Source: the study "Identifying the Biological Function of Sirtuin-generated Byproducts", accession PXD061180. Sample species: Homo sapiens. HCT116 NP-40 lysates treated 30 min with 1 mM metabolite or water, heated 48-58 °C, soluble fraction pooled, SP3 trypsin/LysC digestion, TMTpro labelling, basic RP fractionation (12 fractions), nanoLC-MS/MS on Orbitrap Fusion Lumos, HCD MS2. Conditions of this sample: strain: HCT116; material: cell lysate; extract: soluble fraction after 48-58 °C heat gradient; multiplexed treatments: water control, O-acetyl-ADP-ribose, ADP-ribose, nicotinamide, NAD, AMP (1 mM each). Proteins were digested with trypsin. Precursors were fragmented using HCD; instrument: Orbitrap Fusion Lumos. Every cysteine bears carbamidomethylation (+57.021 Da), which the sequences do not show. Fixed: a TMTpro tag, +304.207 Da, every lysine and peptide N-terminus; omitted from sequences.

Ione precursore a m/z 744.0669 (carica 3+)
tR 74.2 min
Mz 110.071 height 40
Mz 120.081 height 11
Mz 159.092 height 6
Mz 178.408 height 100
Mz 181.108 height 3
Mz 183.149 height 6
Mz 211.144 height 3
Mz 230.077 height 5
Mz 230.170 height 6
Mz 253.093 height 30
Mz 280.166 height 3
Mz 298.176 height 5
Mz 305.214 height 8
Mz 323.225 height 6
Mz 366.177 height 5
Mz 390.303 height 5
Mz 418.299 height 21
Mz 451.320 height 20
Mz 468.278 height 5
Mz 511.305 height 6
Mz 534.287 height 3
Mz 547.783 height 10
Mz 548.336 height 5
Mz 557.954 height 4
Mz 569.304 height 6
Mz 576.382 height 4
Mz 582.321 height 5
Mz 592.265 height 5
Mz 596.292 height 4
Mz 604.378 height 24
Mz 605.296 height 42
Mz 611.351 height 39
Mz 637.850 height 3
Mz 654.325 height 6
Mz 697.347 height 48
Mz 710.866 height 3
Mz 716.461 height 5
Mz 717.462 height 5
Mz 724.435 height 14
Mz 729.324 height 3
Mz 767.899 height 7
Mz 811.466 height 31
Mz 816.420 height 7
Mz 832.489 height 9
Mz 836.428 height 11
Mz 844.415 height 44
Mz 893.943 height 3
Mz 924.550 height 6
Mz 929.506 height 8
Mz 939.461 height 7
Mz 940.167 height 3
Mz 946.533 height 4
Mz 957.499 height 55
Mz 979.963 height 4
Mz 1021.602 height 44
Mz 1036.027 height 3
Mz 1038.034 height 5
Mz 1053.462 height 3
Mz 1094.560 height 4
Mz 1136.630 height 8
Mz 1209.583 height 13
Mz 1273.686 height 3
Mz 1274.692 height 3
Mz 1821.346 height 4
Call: YNDFLHDPLSLCK - 0.99
Modifications: only the fixed ones | Calculated mass: 2229.1749 Da | Mass error: +1.8 ppm | Share of listed intensity explained: 65% | Bonds covered: 12 of 12 | Protein: Putative phospholipase B-like 2 (PLBD2, Q8NHP8) | Order taken from the database: none
Fragment annotation:
110.071 imm(H)
120.081 imm(F)
183.149 internal-PL-CO
211.144 internal-PL
230.077 internal-ND
253.093 internal-HD
280.166 internal-PLS-H2O
298.176 internal-PLS
305.214 tag ion
366.177 internal-LHD
451.320 y1
468.278 b1
511.305 y6 2+
547.783 b6 2+
582.321 b2
596.292 b7-H2O 2+
605.296 b7 2+
611.351 y2
697.347 b3
724.435 y3
811.466 y4
816.420 y11-NH3 2+
844.415 b4
924.550 y5
929.506 a5
957.499 b5
1021.602 y6
1094.560 b6
1136.630 y7
1209.583 b7
1273.686 y8
1274.692 y8 isotope